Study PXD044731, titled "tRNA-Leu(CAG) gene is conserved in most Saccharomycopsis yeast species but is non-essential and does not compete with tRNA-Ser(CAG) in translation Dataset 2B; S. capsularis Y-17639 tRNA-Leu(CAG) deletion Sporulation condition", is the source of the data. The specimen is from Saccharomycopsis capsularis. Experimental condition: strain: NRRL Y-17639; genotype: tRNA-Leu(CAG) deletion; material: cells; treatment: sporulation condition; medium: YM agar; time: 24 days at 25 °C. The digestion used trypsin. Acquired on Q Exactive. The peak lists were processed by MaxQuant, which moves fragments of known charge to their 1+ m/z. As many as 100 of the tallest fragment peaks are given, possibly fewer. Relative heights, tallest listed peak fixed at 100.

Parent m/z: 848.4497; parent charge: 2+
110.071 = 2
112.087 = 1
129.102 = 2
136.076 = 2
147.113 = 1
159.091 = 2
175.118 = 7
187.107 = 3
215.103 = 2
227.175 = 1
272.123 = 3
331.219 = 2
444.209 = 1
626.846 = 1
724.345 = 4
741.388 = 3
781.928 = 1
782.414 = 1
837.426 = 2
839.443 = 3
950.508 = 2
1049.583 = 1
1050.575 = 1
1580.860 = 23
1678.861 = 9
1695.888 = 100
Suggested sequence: DVGATWVILGHSERR
Confidence: near certain
Monoisotopic mass: 1694.8853 Da
Intensity explained: 89%
Bond coverage: 6 of 14
Observed mass: 1694.885 Da
Residues the ladder does not order: A4-T5, W6-E13
Matched peaks: imm(H) = 110.07 | imm(R-NH3) = 112.09 | imm(W) = 159.09 | y1 = 175.12 | a2 = 187.11 | b2 = 215.10 | b3 = 272.12 | y2 = 331.22 | b5 = 444.21 | y10^2+ = 626.85 | y6-NH3 = 724.35 | y14-H2O^2+ = 781.93 | y14-NH3^2+ = 782.41 | y7-NH3 = 837.43 | p-H2O^2+ = 839.44 | y8-NH3 = 950.51 | y9-NH3 = 1049.58 | y14 = 1580.86 | p = 1695.89